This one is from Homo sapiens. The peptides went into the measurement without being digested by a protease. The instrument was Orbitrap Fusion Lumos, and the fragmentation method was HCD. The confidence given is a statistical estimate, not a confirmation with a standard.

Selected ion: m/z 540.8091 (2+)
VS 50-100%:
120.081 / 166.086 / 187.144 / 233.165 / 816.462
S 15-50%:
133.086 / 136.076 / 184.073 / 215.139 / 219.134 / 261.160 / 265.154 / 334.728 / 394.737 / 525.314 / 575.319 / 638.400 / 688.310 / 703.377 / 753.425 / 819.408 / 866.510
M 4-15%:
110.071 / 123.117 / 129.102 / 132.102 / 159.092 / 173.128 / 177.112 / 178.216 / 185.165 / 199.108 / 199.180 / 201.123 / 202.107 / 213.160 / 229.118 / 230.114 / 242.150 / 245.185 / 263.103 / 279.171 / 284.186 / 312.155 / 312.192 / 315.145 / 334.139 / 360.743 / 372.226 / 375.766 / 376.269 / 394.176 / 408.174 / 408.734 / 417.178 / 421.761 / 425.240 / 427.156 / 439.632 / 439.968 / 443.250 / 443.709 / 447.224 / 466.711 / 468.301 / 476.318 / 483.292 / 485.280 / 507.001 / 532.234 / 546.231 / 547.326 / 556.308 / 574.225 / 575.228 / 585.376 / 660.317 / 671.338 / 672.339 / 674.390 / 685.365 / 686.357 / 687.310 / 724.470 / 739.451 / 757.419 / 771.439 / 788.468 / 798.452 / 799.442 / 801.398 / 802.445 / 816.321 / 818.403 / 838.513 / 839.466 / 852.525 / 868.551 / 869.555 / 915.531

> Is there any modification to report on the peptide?
No, none.

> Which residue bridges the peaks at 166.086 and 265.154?
That is a gap of 99.068, so it matches valine (V) (residue mass 99.068).

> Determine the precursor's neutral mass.
1079.604 Da, calculated as (m/z − 1.00728) × 2.

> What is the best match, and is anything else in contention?
LQKDAFLVF
ID confidence: very high

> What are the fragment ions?
F immonium 120.081; b(7) 816.462; y(1) 166.086; b(6) 703.377; y(2) 265.154; b(2) 242.150; internal DAFL 447.224; b(6)-17 686.357; y(7) 839.466; b(8) 915.531; internal DAF 334.139; b(7)-17 799.442; a(7) 788.468; b(7)^2+ 408.734; b(7)-18 798.452; b(6)-18 685.365; b(5) 556.308

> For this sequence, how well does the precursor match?
The calculated m/z comes out at 540.8080, for an error of +2.0 ppm.

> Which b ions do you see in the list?
b2, b5, b6, b7 and b8.

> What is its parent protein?
Brefeldin A-inhibited guanine nucleotide-exchange protein 1 (ARFGEF1, Q9Y6D6), residues 419 to 427; the same sequence is also encoded elsewhere (other genes: 1).

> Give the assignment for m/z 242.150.
The peak at m/z 242.150 is assigned to b(2), which represents the first 2 residues (LQ), charge 1+.